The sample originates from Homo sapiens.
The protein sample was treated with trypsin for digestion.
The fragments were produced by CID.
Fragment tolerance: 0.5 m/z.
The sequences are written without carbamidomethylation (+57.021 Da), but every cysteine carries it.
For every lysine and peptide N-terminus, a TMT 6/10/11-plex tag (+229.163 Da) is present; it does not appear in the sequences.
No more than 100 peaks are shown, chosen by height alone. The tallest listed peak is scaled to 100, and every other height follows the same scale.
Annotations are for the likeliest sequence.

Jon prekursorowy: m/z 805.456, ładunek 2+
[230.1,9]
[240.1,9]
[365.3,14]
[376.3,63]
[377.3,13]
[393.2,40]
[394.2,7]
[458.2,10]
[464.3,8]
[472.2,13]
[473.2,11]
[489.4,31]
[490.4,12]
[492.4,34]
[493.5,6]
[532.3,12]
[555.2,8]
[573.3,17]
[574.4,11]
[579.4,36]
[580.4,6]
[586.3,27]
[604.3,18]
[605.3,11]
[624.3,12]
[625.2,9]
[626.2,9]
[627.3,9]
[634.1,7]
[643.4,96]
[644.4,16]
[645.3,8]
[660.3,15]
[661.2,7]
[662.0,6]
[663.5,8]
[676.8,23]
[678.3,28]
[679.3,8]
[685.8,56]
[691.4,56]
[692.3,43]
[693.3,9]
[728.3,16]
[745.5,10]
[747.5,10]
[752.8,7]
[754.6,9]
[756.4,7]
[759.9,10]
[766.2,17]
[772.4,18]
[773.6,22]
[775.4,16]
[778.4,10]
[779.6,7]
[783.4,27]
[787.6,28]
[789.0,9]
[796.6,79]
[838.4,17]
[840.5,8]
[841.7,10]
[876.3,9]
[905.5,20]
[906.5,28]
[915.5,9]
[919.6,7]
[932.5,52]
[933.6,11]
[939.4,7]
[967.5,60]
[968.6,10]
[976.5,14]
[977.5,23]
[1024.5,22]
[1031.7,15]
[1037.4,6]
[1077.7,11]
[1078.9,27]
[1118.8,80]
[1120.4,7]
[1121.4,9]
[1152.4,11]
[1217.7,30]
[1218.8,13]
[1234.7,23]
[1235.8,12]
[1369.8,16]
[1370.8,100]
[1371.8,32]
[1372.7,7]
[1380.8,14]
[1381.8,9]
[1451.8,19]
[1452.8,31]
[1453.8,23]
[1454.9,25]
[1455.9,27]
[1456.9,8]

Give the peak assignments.
376.3 (y1 +K), 489.4 (y2 +L), 586.3 (y3 +P), 643.4 (y4 +G), 772.4 (y5 +E), 932.5 (y6 +C), 1031.7 (y7 +V), 1118.8 (y8 +S), 1217.7 (y9 +V), 393.2 (b1 +Y), 492.4 (b2 +V), 579.4 (b3 +S), 678.3 (b4 +V), 838.4 (b5 +C), 967.5 (b6 +E), 1024.5 (b7 +G), 1121.4 (b8 +P), 1234.7 (b9 +L), 915.5 (y6-NH3), 365.3 (a1), 464.3 (a2), 939.4 (a6), 796.6 (precursor-H2O 2+), 377.3 (y1 13C), 394.2 (b1 13C), 490.4 (y2 13C), 493.5 (b2 13C), 580.4 (b3 13C), 644.4 (y4 13C), 679.3 (b4 13C), 933.6 (y6 13C), 968.6 (b6 13C), 1218.8 (y9 13C), 1235.8 (b9 13C)

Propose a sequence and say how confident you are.
- YVSVCEGPLK, 0.99

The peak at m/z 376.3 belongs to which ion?
The peak at m/z 376.3 belongs to y1, i.e. the last residue (K), charge 1+.

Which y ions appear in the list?
y1, y2, y3, y4, y5, y6, y7, y8 and y9.